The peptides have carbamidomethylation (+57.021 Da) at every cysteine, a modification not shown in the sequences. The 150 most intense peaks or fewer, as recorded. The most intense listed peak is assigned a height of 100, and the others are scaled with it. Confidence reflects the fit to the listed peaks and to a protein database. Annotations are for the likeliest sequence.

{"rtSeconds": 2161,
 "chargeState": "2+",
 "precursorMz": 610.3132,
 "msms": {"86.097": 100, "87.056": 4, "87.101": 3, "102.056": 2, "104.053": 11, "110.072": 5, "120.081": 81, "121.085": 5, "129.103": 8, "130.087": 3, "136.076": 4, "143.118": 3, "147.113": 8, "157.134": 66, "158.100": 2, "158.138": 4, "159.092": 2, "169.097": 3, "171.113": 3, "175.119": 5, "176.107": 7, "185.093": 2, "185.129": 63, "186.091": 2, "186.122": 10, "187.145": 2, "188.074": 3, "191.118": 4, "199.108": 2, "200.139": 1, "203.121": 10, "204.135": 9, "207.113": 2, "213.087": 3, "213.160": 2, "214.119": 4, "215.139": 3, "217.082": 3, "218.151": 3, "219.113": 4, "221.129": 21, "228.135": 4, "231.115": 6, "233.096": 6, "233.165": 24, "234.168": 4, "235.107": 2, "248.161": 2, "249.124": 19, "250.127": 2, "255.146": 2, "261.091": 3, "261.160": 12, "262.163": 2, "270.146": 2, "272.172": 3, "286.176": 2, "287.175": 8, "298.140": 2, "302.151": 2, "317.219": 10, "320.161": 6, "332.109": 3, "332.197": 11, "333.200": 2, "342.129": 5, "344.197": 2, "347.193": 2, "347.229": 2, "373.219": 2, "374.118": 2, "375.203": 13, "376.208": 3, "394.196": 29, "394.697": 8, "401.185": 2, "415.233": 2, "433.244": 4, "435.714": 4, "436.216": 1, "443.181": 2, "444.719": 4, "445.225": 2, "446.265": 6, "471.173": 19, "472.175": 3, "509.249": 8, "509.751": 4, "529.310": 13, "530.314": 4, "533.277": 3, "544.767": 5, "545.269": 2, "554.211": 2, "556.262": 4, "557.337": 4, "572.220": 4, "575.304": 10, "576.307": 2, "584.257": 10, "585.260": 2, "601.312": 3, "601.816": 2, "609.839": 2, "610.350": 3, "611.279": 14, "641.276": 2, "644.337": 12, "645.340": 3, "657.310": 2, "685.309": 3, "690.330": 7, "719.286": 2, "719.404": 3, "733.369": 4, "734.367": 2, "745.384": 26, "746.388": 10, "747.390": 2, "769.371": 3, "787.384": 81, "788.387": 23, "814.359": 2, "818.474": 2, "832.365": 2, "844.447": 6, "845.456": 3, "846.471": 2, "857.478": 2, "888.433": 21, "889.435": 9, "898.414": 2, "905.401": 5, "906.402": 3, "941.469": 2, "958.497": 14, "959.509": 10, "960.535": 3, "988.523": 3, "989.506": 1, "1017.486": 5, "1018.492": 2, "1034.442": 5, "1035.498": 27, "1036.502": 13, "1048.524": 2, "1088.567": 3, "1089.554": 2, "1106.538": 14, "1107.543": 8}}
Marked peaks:
- 147.11: y1 +K
- 204.14: y2 +G
- 317.22: y3 +I
- 446.27: y4 +E
- 575.30: y5 +E
- 690.33: y6 +D
- 787.38: y7 +P
- 394.20: y7²⁺
- 888.43: y8 +T
- 444.72: y8²⁺
- 1035.50: y9 +F
- 1106.54: y10 +A
- 185.13: b2 +IA
- 332.20: b3 +F
- 433.24: b4 +T
- 129.10: y1-H2O
- 130.09: y1-NH3
- 186.12: y2-H2O
- 769.37: y7-H2O
- 435.71: y8-H2O²⁺
- 1017.49: y9-H2O
- 509.25: y9-H2O²⁺
- 544.77: y10-H2O²⁺
- 415.23: b4-H2O
- 157.13: a2
- 601.31: parent-H2O²⁺
- 143.12: internal-IG-CO
- 171.11: internal-IG
- 185.09: internal-PD-CO
- 191.12: internal-AF-CO
- 199.11: internal-TP
- 213.09: internal-PD
- 219.11: internal-AF
- 221.13: internal-FT-CO
- 231.12: internal-FT-H2O
- 249.12: internal-FT
- 302.15: internal-AFT-H2O
- 320.16: internal-AFT
- 342.13: internal-PDE
- 374.12: internal-DEE
- 443.18: internal-TPDE
- 471.17: internal-PDEE
- 584.26: internal-PDEEI
- 641.28: internal-PDEEIG
- 86.10: Imm-L/I
- 102.06: Imm-E
- 120.08: Imm-F
- 87.10: Imm-L/I+i
- 121.09: Imm-F+i
- 158.14: a2+i
- 250.13: internal-FT+i
- 333.20: b3+i
- 394.70: y7²⁺+i
- 436.22: y8-H2O²⁺+i
- 445.23: y8²⁺+i
- 472.18: internal-PDEE+i
- 509.75: y9-H2O²⁺+i
- 545.27: y10-H2O²⁺+i
- 576.31: y5+i
- 585.26: internal-PDEEI+i
- 601.82: parent-H2O²⁺+i
- 788.39: y7+i
- 889.44: y8+i
- 1018.49: y9-H2O+i
- 1036.50: y9+i
- 1107.54: y10+i
Top hit: IAFTPDEEIGK, probability 99%
Modifications: none
Theoretical neutral mass: 1218.6132 Da
Error: -1.1 ppm
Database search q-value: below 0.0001
Protein match: Peptidase T (pepT, A0A6L9JLH5)
Position in protein: 167-177

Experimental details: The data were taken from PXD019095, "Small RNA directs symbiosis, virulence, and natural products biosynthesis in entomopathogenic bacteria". Species of origin: Photorhabdus laumondii. The study examines how the Hfq-dependent small RNA ArcZ controls specialized metabolite production in entomopathogenic bacteria by base-pairing with the mRNA of the repressor HexA. Label-free proteomics of bacterial cell pellets was used alongside transcriptomics to describe the regulon. The protease here was trypsin. Spectrometer: Q Exactive.